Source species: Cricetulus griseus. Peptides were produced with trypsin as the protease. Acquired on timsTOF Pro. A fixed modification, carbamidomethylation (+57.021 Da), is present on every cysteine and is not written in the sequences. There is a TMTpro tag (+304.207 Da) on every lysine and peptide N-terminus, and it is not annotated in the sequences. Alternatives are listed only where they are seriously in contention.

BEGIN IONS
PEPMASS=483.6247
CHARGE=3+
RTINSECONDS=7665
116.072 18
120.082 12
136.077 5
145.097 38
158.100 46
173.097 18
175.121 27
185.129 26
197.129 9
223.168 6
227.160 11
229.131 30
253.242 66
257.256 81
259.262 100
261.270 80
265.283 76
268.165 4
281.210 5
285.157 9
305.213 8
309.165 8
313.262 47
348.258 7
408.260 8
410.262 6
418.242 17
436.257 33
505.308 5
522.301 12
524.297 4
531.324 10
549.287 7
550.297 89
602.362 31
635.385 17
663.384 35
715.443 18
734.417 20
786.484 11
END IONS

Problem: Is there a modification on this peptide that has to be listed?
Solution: The answer is no.

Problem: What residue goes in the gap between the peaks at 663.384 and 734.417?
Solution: The separation is 71.033, consistent with alanine (A) at residue mass 71.037.

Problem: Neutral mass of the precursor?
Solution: 1447.852 Da, from (m/z − 1.00728) × 3.

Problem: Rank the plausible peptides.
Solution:
1. MNLAIALTAAR, high

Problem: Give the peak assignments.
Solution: {"y1": 175.121, "y2-NH3": 229.131, "whole tag": 305.213, "a1": 408.260, "y4": 418.242, "b1": 436.257, "a2": 522.301, "y5": 531.324, "b2": 550.297, "y6": 602.362, "a3": 635.385, "b3": 663.384, "y7": 715.443, "b4": 734.417, "y8": 786.484}

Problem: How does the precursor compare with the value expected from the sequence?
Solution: Theoretical m/z 483.6241; mass error +1.2 ppm.

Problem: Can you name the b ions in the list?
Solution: b1, b2, b3 and b4.